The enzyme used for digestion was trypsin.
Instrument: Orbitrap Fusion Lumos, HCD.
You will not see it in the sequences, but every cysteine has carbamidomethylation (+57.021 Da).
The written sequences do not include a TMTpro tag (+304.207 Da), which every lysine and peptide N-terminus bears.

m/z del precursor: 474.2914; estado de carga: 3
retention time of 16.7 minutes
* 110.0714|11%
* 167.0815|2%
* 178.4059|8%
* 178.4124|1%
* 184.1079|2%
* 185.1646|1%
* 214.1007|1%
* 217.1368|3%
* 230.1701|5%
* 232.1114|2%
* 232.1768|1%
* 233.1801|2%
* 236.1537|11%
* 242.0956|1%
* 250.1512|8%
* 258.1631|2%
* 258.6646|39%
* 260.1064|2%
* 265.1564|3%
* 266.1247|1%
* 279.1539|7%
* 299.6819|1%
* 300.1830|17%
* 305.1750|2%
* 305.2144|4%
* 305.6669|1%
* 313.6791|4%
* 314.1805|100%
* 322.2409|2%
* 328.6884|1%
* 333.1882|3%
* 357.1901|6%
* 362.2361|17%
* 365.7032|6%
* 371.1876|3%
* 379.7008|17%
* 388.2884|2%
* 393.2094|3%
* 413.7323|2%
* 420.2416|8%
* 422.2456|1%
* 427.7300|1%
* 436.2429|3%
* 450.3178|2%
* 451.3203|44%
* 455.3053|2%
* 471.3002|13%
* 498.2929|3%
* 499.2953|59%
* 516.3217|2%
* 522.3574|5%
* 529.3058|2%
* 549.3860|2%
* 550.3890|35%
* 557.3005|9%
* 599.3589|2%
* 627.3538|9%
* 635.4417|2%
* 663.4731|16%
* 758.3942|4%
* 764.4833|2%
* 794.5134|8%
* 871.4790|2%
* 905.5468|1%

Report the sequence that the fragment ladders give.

The precursor, m/z 474.2914 with charge state 3+, has neutral mass 1419.852 Da.

y ladder, starting at 19.018 for water plus a proton, read from the C-terminus:
y1 451.3203: +432.3025 = K(+304.21)
y2 550.3890: +99.0687 = V
y3 663.4731: +113.0841 = L/I
y4 794.5134: +131.0403 = M
What remains between the final y ion and the whole peptide (MH+)? 626.35 = unidentified residues

The b series goes from the N-terminus, and its starting value is a proton (1.007):
b1 362.2361: +361.2288 = G with the terminal +304.21
b2 499.2953: +137.0592 = H
b3 627.3538: +128.0585 = Q
b4 758.3942: +131.0404 = M
b5 871.4790: +113.0848 = L/I
MH+ minus water minus the last b ion: 531.37 = a mass that would fit K(+304.21) + V

The matched peptide is GHQMLVK, calculated mass 1419.852 Da. Telling L from I takes more than these masses.

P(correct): 99%
Fragment ions: immonium H = 110.0714 | internal-QM-CO = 232.1114 | b2++ = 250.1512 | internal-QM = 260.1064 | internal-HQ = 266.1247 | b3-H2O++ = 305.1750 | cleaved tag = 305.2144 | b3-NH3++ = 305.6669 | b3++ = 314.1805 | b1 = 362.2361 | b4-NH3++ = 371.1876 | b4++ = 379.7008 | b5-NH3++ = 427.7300 | b5++ = 436.2429 | y1 = 451.3203 | a2 = 471.3002 | b2 = 499.2953 | y2 = 550.3890 | a3 = 599.3589 | b3 = 627.3538 | y3 = 663.4731 | b4 = 758.3942 | y4 = 794.5134 | b5 = 871.4790 | y5-NH3 = 905.5468